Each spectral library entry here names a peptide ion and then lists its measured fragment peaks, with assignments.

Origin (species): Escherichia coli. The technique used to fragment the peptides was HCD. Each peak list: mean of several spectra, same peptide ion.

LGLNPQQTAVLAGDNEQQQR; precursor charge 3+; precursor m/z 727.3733
```text
157.134;88 <int. LA-28>
159.076;73
171.076;84
175.119;440 <y1>
185.128;95 <int. LA>
185.165;113 <int. VL-28>
201.123;84
213.160;96 <int. VL>
219.080;193
226.119;230 <int. PQ>
228.134;106 <int. LN>
233.095;75
242.149;108 <int. LAG>
247.074;102
251.150;111
258.108;887 <int. EQ>
276.167;110
285.156;81 <int. GLN>
303.177;211 <y2>
313.151;276
348.122;86
354.177;184 <int. PQQ>
398.240;222 <b4>
401.148;79
407.206;88
414.204;81
417.727;163
426.733;86
431.236;242 <y3>
437.215;117
453.246;218 <int. LNPQ>
462.252;86
478.245;222
490.196;86
508.244;126
526.262;88 <int. PQQTA>
542.267;75 <y4-17>
559.295;312 <y4>
607.286;260
625.332;130 <int. PQQTAV>
720.372;292
738.412;92
751.412;78 <b7>
802.374;311 <y6>
834.448;105 <b8-18>
835.402;393
905.482;117 <b9-18>
906.450;275
917.408;218 <y7>
923.496;400 <b9>
953.466;204
957.403;218 <y8-17>
963.456;856
974.429;999 <y8>
1004.556;92 <b10-18>
1022.564;447 <b10>
1028.441;148 <y9-17>
1045.465;661 <y9>
1064.505;720
1141.526;77 <y10-17>
1158.551;270 <y10>
1196.550;94
1203.587;83
1311.577;100
```
Est. probability: 0.99

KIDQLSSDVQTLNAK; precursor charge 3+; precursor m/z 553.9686
```text
115.087;83
120.081;459
127.087;59
129.066;187
129.102;999 <y1-18>
130.086;254 <y1-17>
136.076;408
143.118;114
145.061;89
147.113;430 <y1>
155.081;77
155.118;49
157.061;56
157.133;131
158.092;93
159.077;60
159.092;407
169.134;82
171.076;202
171.113;139
173.056;85
173.092;135
173.128;140
175.119;594
183.113;86
185.128;128
185.165;344
186.088;76
187.107;141
187.144;305
189.087;233
197.128;128
200.139;65 <y2-18>
201.123;546 <y2-17>
203.066;73
212.103;97
213.087;127
213.160;120
215.139;262
217.081;260
217.136;204
218.150;147 <y2>
229.118;223
230.114;136
243.134;66
244.092;145
245.132;124
260.197;60
315.167;71 <y3-17>
328.690;114 <y6-18^2>
332.193;208 <y3>
357.215;65 <b3>
445.277;137 <y4>
468.247;76 <b4-17>
485.272;103 <b4>
546.326;431 <y5>
598.356;146 <b5>
603.291;161
604.286;202
656.372;103 <y6-18>
657.362;214 <y6-17>
674.380;294 <y6>
887.445;518 <b8>
```
Est. probability: 0.99